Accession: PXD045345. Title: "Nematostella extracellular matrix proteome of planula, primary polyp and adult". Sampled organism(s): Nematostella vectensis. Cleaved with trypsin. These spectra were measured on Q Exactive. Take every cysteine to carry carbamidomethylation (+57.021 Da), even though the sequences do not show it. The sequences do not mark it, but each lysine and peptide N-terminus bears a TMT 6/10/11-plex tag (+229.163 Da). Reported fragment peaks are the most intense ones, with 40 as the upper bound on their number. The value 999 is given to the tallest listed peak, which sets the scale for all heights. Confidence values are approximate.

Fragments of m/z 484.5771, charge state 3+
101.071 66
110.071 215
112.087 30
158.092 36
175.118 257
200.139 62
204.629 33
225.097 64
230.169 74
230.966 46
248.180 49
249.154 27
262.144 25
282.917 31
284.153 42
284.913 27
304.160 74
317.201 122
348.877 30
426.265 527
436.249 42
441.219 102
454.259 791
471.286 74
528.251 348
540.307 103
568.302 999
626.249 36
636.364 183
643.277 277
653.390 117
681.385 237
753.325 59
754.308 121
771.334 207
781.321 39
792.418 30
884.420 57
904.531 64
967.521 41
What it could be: {"SHNLQDSHER": "firm"}
Modifications: only the fixed ones
Formula: C56[13C]4H95N20[15N]O21
Precursor mass error: -1.5 ppm
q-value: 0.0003
Neutral mass: 1450.709 Da
Annotated peaks:
101.071 66 immonium Q
110.071 215 immonium H
112.087 30 immonium R-NH3
158.092 36 y1-NH3
175.118 257 y1
200.139 62 unknown
204.629 33 unknown
225.097 64 SH internal
230.169 74 cleaved tag
230.966 46 unknown
248.180 49 unknown
249.154 27 unknown
262.144 25 unknown
282.917 31 unknown
284.153 42 unknown
284.913 27 unknown
304.160 74 y2
317.201 122 b1
348.877 30 unknown
426.265 527 a2
436.249 42 b2-H2O
441.219 102 y3
454.259 791 b2
471.286 74 unknown
528.251 348 y4
540.307 103 a3
568.302 999 b3
626.249 36 y5-NH3
636.364 183 unknown
643.277 277 y5
653.390 117 a4
681.385 237 b4
753.325 59 y6-H2O
754.308 121 y6-NH3
771.334 207 y6
781.321 39 unknown
792.418 30 b5-NH3
884.420 57 y7
904.531 64 unknown
967.521 41 unknown